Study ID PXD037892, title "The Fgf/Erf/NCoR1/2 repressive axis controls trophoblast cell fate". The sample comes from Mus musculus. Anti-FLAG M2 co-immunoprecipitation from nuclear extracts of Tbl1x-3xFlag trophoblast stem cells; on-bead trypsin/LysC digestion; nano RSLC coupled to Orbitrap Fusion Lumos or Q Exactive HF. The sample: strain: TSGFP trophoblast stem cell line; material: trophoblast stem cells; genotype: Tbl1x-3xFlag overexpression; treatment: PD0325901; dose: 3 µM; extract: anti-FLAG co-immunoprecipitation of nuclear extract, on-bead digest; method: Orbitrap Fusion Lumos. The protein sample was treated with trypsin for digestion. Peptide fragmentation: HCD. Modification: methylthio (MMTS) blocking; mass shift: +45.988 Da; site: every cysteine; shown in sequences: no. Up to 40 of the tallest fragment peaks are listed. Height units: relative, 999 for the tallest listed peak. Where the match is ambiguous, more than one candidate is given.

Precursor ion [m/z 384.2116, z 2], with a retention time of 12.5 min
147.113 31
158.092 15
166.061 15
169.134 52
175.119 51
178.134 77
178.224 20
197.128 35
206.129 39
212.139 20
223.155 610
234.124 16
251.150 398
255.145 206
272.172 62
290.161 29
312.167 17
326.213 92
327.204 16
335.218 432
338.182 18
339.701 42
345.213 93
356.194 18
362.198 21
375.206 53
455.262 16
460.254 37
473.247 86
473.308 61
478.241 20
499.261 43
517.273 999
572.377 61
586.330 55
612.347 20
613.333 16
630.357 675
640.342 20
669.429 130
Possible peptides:
  HLGSTPR (confidence 99%)
Mods: none | Calculated monoisotopic mass: 766.4086 Da | Precursor error: +0.1 ppm | Residues the ladder does not order: S4-T5
Peak assignments: 175.12 -> y1, 272.17 -> y2, 460.25 -> y4, 517.27 -> y5, 630.36 -> y6, 251.15 -> b2, 158.09 -> y1-NH3, 255.15 -> y2-NH3, 356.19 -> y3-NH3, 499.26 -> y5-H2O, 612.35 -> y6-H2O, 613.33 -> y6-NH3, 290.16 -> b3-H2O, 478.24 -> b5-H2O, 223.16 -> a2, 375.21 -> prec-H2O^2+
Likely also present: VPVKPTK, 2+, precursor 384.75. Ions: 147.11 -> y1, 197.13 -> b2, 345.21 -> y3, 473.31 -> y4, 572.38 -> y5, 669.43 -> y6